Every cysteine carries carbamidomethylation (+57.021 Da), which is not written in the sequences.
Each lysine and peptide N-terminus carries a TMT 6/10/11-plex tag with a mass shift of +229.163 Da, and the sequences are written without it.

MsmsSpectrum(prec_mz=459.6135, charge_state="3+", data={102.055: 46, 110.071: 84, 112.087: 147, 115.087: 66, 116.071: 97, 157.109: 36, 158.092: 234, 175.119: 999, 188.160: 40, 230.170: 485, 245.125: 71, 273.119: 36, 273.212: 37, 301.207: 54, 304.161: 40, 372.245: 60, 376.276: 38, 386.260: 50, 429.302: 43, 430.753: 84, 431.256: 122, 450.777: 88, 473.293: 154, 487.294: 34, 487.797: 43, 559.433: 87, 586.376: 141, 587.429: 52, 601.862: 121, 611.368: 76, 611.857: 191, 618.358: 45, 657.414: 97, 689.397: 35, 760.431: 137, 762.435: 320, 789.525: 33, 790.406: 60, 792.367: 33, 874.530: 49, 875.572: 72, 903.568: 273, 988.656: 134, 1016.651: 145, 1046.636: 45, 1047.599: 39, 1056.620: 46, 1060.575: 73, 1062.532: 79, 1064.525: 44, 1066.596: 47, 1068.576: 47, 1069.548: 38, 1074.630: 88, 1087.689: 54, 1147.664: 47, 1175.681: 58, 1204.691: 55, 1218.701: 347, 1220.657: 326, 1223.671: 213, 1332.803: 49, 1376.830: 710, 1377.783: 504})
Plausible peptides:
1) KTTNLADR (prob. 0.99)
Modifications: only the fixed ones
Calculated mass: 1375.8189 Da
Mass error: -0.2 ppm
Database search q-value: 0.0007
Taxon: Homo sapiens
Precursor neutral mass: 1375.819 Da
Peak labels: 112.087 (imm(R-NH3)) | 157.109 (y_1-H2O) | 158.092 (y_1-NH3) | 175.119 (y_1) | 230.170 (whole tag) | 273.119 (y_2-NH3) | 386.260 (b_3-H2O^2) | 559.433 (a_1) | 587.429 (b_1) | 601.862 (b_7^2) | 789.525 (b_3) | 790.406 (y_7) | 875.572 (a_4) | 903.568 (b_4) | 988.656 (a_5) | 1016.651 (b_5) | 1087.689 (b_6) | 1376.830 (prec)

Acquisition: This sample is of Homo sapiens origin. Conditions of this sample: material: esophageal biopsy; multiplexed: Barrett's esophagus, paired adjacent normal and non-Barrett's control biopsies. Protein digestion was performed with trypsin. Mass spectrometer used: Q Exactive HF-X. Charge deconvolution was applied to those fragments whose charge was readable.